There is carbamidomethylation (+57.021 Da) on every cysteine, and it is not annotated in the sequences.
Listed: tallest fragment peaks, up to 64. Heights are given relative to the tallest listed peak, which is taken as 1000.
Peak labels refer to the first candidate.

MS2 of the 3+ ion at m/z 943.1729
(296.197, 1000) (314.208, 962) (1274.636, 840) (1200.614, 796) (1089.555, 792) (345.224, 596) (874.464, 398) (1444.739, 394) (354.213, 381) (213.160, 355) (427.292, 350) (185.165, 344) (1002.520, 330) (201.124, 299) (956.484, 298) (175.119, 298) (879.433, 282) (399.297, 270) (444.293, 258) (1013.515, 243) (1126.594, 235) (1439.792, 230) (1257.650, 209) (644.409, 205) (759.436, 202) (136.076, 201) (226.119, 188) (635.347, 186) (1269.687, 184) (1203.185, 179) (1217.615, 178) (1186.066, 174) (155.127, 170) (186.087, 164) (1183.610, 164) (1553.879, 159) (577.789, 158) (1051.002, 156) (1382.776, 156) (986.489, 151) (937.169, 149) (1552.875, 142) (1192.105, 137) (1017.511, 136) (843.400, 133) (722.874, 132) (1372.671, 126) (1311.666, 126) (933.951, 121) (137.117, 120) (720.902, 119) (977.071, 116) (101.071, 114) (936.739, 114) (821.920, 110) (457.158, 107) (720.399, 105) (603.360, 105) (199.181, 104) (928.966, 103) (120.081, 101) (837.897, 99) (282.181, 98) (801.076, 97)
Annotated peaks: 175.119 y1 +R, 345.224 y3 +GL, 444.293 y4 +V, 644.409 y6 +SI, 759.436 y7 +D, 874.464 y8 +D, 1002.520 y9 +Q, 1089.555 y10 +S, 1217.615 y11 +Q, 1274.636 y12 +G, 1444.739 y14 +GI, 722.874 y14++, 1200.614 y22++, 201.124 b2 +IS, 314.208 b3 +I, 427.292 b4 +L, 1269.687 b11, 635.347 b11++, 1382.776 b12 +I, 1439.792 b13 +G, 720.399 b13++, 1552.875 b14 +I, 1192.105 b22++, 296.197 b3-H2O, 399.297 a4, 937.169 prec-NH3+++, 185.165 int IV-CO, 186.087 int GQ, 213.160 int IV, 226.119 int PQ, 354.213 int PQK, 101.071 imm. Q, 136.076 imm. Y, 720.902 b13++ isotope, 1553.879 b14 isotope
Possible identities:
1. ISILPQKPYNDIGIGQSQDDSIVGLR picked at isotope +1 - 90%
Formula: C124H204N34O41
Theoretical neutral mass: 2825.4923 Da
Share of listed intensity explained: 73%
Cleavages seen: 16 of 25
Source protein: Rap guanine nucleotide exchange factor 2 (RAPGEF2, Q9Y4G8)
Measured neutral mass: 2826.497 Da (M+1 peak)

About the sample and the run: Sample species: Homo sapiens. Sample conditions: material: cells; strain: 143B.TK- and its rho0 derivative (mixed); method: SILAC labelling, Q Exactive; silac mix: rho0 cells versus parental 143B.TK- cells. Enzyme: trypsin. Fragmentation was done with HCD.